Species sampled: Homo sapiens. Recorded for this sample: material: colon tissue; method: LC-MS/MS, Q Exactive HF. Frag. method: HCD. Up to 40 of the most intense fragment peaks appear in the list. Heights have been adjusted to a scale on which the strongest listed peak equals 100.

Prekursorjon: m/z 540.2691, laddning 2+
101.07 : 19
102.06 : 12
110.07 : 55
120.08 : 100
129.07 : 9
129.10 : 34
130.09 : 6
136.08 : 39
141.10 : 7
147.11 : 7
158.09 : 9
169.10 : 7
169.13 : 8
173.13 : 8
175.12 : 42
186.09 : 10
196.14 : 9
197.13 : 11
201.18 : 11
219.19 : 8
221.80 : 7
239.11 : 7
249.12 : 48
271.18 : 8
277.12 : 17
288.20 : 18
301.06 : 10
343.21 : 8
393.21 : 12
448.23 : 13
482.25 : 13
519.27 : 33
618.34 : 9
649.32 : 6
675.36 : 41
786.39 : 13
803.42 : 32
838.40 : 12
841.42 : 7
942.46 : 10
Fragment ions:
m/z 175.12: y1
m/z 288.20: y2
m/z 448.23: y3
m/z 519.27: y4
m/z 618.34: y5
m/z 675.36: y6
m/z 803.42: y7
m/z 277.12: b2
m/z 158.09: y1-NH3
m/z 271.18: y2-NH3
m/z 786.39: y7-NH3
m/z 249.12: a2
m/z 101.07: immonium Q
m/z 102.06: immonium E
m/z 120.08: immonium F
Peptide call: FEQGVAC[Carbamidomethyl]LR
Certainty: 99%
Matched intensity: 56%
Protein: Alkyldihydroxyacetonephosphate synthase, peroxisomal (AGPS, O00116)
Location: 398-406
Residues the ladder does not order: F1-E2